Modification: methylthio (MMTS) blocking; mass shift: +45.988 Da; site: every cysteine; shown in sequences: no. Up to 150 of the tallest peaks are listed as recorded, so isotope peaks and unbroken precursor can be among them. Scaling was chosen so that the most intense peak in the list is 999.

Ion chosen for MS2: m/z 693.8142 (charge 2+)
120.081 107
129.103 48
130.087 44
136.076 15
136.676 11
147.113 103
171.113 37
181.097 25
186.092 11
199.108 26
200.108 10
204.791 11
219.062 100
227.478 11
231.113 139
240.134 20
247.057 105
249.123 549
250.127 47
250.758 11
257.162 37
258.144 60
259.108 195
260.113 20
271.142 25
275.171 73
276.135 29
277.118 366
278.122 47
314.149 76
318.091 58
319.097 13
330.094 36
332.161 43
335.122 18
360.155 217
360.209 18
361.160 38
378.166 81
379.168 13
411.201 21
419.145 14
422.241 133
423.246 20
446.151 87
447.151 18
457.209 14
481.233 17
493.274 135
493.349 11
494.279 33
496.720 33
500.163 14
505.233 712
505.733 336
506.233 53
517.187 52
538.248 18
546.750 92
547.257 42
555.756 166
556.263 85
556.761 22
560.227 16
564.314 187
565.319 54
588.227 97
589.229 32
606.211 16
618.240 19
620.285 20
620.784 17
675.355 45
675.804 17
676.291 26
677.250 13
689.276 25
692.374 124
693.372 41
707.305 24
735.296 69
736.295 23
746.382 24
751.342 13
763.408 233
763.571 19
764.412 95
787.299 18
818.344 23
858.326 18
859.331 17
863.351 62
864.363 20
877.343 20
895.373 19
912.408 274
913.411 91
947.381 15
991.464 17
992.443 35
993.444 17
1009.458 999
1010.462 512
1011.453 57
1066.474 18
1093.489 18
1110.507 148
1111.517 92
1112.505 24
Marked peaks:
* 147.11 = y(1)
* 275.17 = y(2)
* 422.24 = y(3)
* 493.27 = y(4)
* 564.31 = y(5)
* 763.41 = y(7)
* 912.41 = y(8)
* 1009.46 = y(9)
* 505.23 = y(9)(2+)
* 1110.51 = y(10)
* 555.76 = y(10)(2+)
* 277.12 = b(2)
* 378.17 = b(3)
* 129.10 = y(1)-H2O
* 130.09 = y(1)-NH3
* 257.16 = y(2)-H2O
* 258.14 = y(2)-NH3
* 746.38 = y(7)-NH3
* 895.37 = y(8)-NH3
* 496.72 = y(9)-NH3(2+)
* 1093.49 = y(10)-NH3
* 546.75 = y(10)-H2O(2+)
* 620.29 = y(11)-H2O(2+)
* 259.11 = b(2)-H2O
* 360.16 = b(3)-H2O
* 457.21 = b(4)-H2O
* 606.21 = b(5)-H2O
* 947.38 = b(9)-H2O
* 249.12 = a(2)
* 171.11 = int(TP-CO)
* 181.10 = int(TP-H2O)
* 199.11 = int(TP)
* 219.06 = int(PC-CO)
* 247.06 = int(PC)
* 271.14 = int(AQA)
* 276.14 = int(FQ)
* 318.09 = int(PCA)
* 446.15 = int(PCAQ)
* 517.19 = int(PCAQA)
* 588.23 = int(PCAQAA)
* 120.08 = Imm-F
* 250.13 = a(2) M+1
* 260.11 = b(2)-H2O M+1
* 278.12 = b(2) M+1
* 319.10 = int(PCA) M+1
* 361.16 = b(3)-H2O M+1
* 379.17 = b(3) M+1
* 423.25 = y(3) M+1
* 447.15 = int(PCAQ) M+1
* 494.28 = y(4) M+1
* 505.73 = y(9)(2+) M+1
* 506.23 = y(9)(2+) M+2
* 547.26 = y(10)-H2O(2+) M+1
* 556.26 = y(10)(2+) M+1
* 556.76 = y(10)(2+) M+2
* 565.32 = y(5) M+1
* 589.23 = int(PCAQAA) M+1
* 620.78 = y(11)-H2O(2+) M+1
* 764.41 = y(7) M+1
* 913.41 = y(8) M+1
* 1010.46 = y(9) M+1
* 1111.52 = y(10) M+1
Putative peptide: EFTPCAQAAFQK [high]
PTMs: only the fixed ones; Chemical formula: C61H91N15O18S2; Matched intensity: 85%; Bond coverage: 9 of 11; Residues the ladder does not order: E1-F2, A6-Q7

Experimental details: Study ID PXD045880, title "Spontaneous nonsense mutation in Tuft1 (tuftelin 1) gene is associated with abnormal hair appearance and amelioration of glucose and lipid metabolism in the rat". Source species: Rattus norvegicus. The study asks how a spontaneous nonsense mutation in the Tuft1 gene, found in the BXH6 recombinant inbred rat strain, affects glucose and lipid metabolism. Liver proteomes of four wild-type and four Tuft1 mutant BXH6 rats were compared by label-free DDA proteomics. Sample conditions: strain: BXH6 recombinant inbred; material: liver; genotype: Tuft1 nonsense mutant. The protein sample was treated with trypsin for digestion. Mass spectrometer: Orbitrap Exploris 480. Fragmentation method: HCD.